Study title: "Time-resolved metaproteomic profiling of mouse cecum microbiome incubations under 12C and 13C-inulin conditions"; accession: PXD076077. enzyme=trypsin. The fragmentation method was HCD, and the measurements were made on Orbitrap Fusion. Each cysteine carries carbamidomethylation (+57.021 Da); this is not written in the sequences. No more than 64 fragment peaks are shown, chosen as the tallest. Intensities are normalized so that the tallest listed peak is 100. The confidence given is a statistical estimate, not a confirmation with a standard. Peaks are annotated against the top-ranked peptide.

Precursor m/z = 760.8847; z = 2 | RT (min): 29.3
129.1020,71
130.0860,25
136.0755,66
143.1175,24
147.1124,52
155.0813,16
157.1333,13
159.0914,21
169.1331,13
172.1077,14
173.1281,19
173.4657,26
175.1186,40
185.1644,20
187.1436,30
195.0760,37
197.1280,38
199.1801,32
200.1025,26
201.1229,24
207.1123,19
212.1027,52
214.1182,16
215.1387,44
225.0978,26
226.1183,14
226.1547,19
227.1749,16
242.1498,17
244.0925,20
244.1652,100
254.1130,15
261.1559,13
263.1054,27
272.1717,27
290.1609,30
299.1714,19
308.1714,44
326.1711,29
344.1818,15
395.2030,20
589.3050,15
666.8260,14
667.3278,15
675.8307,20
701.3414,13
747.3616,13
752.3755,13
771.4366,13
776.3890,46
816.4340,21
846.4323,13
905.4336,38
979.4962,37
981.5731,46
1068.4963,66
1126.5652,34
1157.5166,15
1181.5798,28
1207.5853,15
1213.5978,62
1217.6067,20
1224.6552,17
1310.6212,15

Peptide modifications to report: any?
No.

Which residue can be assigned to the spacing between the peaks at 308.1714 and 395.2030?
Gap 87.0316: serine (S), residue mass 87.0320.

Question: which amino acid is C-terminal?
Arginine, R.

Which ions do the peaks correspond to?
y1 at 175.1186 | y5 at 589.3050 | y7 at 816.4340 | y8 at 979.4962 | y9 at 1126.5652 | y10 at 1213.5978 | y11^2+ at 675.8307 | b3 at 308.1714 | b4 at 395.2030 | y11-18^2+ at 666.8260 | b3-18 at 290.1609 | a2 at 143.1175 | parent-17^2+ at 752.3755 | Y immonium at 136.0755 | y11-18^2+ M+1 at 667.3278

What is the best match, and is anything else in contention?
GIHSFYNLSQQAR
Conf.: secure, 99%

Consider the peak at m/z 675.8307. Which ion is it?
m/z 675.8307 is labelled y11^2+, which refers to the last 11 residues (HSFYNLSQQAR), charge 2+.

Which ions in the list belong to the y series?
y1, y5, y7, y8, y9, y10 and y11.

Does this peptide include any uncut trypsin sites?
No site was missed.

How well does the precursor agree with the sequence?
m/z calculated: 760.8839. Resulting error: +1.1 ppm.